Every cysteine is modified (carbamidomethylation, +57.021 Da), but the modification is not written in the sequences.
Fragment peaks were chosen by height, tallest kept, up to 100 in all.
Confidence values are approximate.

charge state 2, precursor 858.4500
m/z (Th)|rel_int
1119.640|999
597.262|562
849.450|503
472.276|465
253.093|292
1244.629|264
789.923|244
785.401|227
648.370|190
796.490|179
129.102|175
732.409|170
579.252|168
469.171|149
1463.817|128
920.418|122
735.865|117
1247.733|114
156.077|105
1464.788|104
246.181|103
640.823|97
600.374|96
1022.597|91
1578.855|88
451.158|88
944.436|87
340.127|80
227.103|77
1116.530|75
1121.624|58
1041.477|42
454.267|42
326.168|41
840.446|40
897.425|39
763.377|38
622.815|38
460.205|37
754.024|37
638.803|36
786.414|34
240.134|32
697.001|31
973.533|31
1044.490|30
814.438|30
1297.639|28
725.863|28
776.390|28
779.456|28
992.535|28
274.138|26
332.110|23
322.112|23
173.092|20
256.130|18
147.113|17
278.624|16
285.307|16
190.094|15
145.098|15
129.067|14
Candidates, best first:
1. HN[+0.9840]SEKPPEPVKPEVK (prob. 99%)
Mods: deamidation on N2
Elemental formula: C76H122N20O25
Protein: Cysteine and histidine-rich domain-containing protein 1 (CHORDC1, Q9UHD1)
Order not shown by the fragments: P7-E8, P9-V10, P12-E13
Peak assignments: y10 (1119.64); b5 (597.26); parent-18^2 (849.45); y4 (472.28); b2 (253.09); b11 (1244.63); y14^2 (789.92); b14^2 (785.40); internal-PPEPVK (648.37); y7 (796.49); y1-18 (129.10); y13^2 (732.41); b5-18 (579.25); b4 (469.17); y13 (1463.82); b8 (920.42); b13^2 (735.87); y11 (1247.73); y2 (246.18); y5 (600.37); y9 (1022.60); y14 (1578.86); b4-18 (451.16); b3 (340.13); internal-PE (227.10); b10 (1116.53); y4-18 (454.27); internal-EPV (326.17); b11^2 (622.82); internal-N[+0.9840]SEK (460.21); b14-18^2 (776.39); y7-17 (779.46); internal-N[+0.9840]SE (332.11); b3-18 (322.11); y1 (147.11)

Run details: The sample was prepared from Homo sapiens. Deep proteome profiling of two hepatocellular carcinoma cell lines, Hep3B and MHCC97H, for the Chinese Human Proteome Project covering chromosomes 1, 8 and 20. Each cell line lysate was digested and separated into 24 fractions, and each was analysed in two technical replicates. The sample: run type: fraction series; strain: Hep3B; material: cells; health: hepatocellular carcinoma; method: Q Exactive, data-dependent LC-MS/MS; fraction: fraction 17. The method of fragmentation was HCD.